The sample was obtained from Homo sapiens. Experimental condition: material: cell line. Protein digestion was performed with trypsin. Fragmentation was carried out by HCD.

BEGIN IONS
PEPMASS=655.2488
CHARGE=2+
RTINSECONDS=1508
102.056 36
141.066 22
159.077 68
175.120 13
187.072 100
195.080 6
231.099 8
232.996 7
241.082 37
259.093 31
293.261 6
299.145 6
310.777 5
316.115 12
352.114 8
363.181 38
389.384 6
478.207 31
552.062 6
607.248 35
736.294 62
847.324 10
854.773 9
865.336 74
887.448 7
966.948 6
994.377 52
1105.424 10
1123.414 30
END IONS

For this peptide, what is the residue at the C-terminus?
R, arginine.

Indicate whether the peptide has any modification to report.
No, nothing to report.

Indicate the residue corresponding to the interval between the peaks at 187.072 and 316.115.
The separation is 129.043, consistent with glutamate (E) at residue mass 129.043.

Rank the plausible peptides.
1) GEEEEEEDGMR, probability 99%

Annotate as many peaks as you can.
- immonium E, 102.056
- a2, 159.077
- y1, 175.120
- b2, 187.072
- int. EE-28, 231.099
- int. EE-18, 241.082
- int. EE, 259.093
- b3, 316.115
- y3, 363.181
- y4, 478.207
- y5, 607.248
- y6, 736.294
- y7-18, 847.324
- y7, 865.336
- y8, 994.377
- y9-18, 1105.424
- y9, 1123.414

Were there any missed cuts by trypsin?
Missed cleavages: none.